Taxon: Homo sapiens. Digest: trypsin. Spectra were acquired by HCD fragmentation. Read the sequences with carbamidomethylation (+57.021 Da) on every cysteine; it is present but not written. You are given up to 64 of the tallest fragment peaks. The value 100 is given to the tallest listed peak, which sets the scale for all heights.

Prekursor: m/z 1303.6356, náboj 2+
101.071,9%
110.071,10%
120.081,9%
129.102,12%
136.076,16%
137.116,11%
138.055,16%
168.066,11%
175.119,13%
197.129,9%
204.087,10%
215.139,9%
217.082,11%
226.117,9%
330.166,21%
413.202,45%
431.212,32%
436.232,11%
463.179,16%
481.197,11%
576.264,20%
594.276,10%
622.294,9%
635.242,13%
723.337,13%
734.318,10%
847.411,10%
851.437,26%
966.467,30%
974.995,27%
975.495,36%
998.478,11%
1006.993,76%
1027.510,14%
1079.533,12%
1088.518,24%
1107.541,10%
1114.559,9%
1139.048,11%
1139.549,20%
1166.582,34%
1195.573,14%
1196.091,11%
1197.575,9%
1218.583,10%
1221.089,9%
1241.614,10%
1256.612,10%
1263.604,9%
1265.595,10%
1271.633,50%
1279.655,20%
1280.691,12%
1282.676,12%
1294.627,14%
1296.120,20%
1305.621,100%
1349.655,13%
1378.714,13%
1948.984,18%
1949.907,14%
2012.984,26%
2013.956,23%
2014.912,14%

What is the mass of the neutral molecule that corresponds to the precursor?
(m/z − 1.00728) × 2 = 2605.257 Da.

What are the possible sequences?
TDITYPAGFM[Oxidation]DVISIDKTGENFR, secure

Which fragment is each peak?
imm F	120.081
imm Y	136.076
y(1)	175.119
int(IT-H2O)	197.129
int(IT)	215.139
b(2)	217.082
int(PAG)	226.117
b(3)	330.166
b(4)-H2O	413.202
b(4)	431.212
y(3)	436.232
b(5)-H2O	576.264
b(5)	594.276
y(5)	622.294
y(6)	723.337
y(7)	851.437
b(9)	966.467
y(18)-CH4SO 2+	974.995
y(18)-CH4SO 2+ isotope	975.495
y(18)-NH3 2+	998.478
y(18) 2+	1006.993
y(9)	1079.533
y(19) 2+	1088.518
y(20) 2+	1139.048
y(20) 2+ isotope	1139.549
y(10)	1166.582
y(21) 2+	1195.573
precursor-CH4SO 2+	1271.633
y(11)	1279.655
precursor-H2O 2+	1294.627
y(12)	1378.714
y(18)-CH4SO	1948.984
y(18)	2012.984

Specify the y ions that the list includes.
y1, y3, y5, y6, y7, y9, y10, y11, y12, y18, y19, y20 and y21.

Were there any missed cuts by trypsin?
1 (after K17).

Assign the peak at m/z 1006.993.
Ion: y(18) 2+. m/z: 1006.993. Corresponds to the last 18 residues (PAGFMDVISIDKTGENFR), charge 2+.

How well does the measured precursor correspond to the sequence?
The deviation from the calculated m/z of 1303.6258 is +7.5 ppm.